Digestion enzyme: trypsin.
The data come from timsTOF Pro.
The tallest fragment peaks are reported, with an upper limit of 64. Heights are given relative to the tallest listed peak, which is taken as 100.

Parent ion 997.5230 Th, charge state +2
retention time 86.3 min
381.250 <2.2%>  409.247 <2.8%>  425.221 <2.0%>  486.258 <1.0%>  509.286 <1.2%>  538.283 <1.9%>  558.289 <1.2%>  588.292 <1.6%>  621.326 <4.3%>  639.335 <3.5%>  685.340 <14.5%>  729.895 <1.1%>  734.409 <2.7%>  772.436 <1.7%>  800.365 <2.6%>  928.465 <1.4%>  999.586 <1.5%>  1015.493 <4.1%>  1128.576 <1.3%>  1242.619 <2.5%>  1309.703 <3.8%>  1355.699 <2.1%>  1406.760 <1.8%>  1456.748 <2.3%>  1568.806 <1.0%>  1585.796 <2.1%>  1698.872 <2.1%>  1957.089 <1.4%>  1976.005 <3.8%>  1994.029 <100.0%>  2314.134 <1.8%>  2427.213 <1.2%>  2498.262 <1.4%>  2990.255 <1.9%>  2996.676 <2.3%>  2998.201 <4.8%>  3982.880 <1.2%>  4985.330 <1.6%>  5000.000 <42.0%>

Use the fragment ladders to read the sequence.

The precursor ion at m/z 997.5230 carries charge 2+, so its neutral mass is 1993.031 Da.

y series (read from the C-terminus; start 19.018, water plus a proton):
y ion 425.221: +406.203 = a gap (residues unknown)
y ion 588.292: +163.071 = Y
y ion 685.340: +97.048 = P
y ion 800.365: +115.025 = D
y ion 928.465: +128.100 = K
y ion 1015.493: +87.028 = S
y ion 1128.576: +113.083 = L/I
y ion 1242.619: +114.043 = N
y ion 1355.699: +113.080 = L/I
y ion 1456.748: +101.049 = T
y ion 1585.796: +129.048 = E
y ion 1698.872: +113.076 = L/I
From the final y ion to the full peptide (MH+): 295.17 = a gap (residues unknown)

We read the b series from the N-terminus, starting from a proton (1.007):
b ion 409.247: +408.240 = a gap (residues unknown)
b ion 538.283: +129.036 = E
b ion 639.335: +101.052 = T
b ion 1309.703: +670.368 = a gap (residues unknown)
b ion 1406.760: +97.057 = P

These singly charged ions give only part of the sequence: <gap 295.17>LETLNLSKDPY<gap 406.203>. Any L could be I.

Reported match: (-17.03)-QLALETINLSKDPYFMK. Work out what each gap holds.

The gap of 295.17 is (-17.03)-QLA, calculated 295.153.
The gap of 406.203 is FMK, calculated 406.204.
Total: 1993.023 Da calculated, 1993.031 Da from the precursor.

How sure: almost certain, 99%
Ions assigned: 425.221 -> y3, 588.292 -> y4, 685.340 -> y5, 800.365 -> y6, 928.465 -> y7, 1015.493 -> y8, 1128.576 -> y9, 1242.619 -> y10, 1355.699 -> y11, 1456.748 -> y12, 1585.796 -> y13, 1698.872 -> y14, 409.247 -> b4, 538.283 -> b5, 639.335 -> b6, 1309.703 -> b12, 1406.760 -> b13, 621.326 -> b6-H2O, 734.409 -> b7-H2O, 381.250 -> a4, 1994.029 -> precursor